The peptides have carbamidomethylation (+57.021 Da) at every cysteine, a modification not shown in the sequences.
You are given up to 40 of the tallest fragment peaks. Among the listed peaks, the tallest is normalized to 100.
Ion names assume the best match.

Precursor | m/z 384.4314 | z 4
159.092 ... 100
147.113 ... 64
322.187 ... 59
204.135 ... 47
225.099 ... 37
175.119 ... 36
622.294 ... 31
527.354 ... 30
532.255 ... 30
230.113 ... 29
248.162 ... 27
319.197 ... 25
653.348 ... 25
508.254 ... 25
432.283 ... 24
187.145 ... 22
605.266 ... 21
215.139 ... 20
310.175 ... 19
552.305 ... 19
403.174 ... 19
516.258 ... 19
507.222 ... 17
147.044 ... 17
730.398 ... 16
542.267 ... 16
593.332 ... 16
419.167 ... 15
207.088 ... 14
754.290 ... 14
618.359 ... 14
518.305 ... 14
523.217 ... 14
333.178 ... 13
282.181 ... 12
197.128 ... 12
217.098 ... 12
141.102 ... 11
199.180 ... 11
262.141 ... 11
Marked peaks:
147.11  y1
159.09  immonium W
248.16  y2
319.20  y3
432.28  y4
508.25  y8-NH3^2
618.36  y5
Sequence: YSHDYNHWLATK (very likely)
Modified residues: none
Elemental formula: C71H95N19O20
Error: -2.3 ppm
Matched intensity: 29%
Bond coverage: 5 of 11
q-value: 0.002
Organism: Rattus norvegicus
Neutral mass: 1533.696 Da

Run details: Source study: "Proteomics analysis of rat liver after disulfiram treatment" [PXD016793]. organism=Rattus norvegicus. Sample details: strain: Sprague-Dawley; material: liver; treatment: none (standard diet alone); dose: 0 mg/kg body weight; medium: standard diet; time: 12 weeks. Protein cleavage by trypsin. MS/MS on Q Exactive, fragmentation by HCD.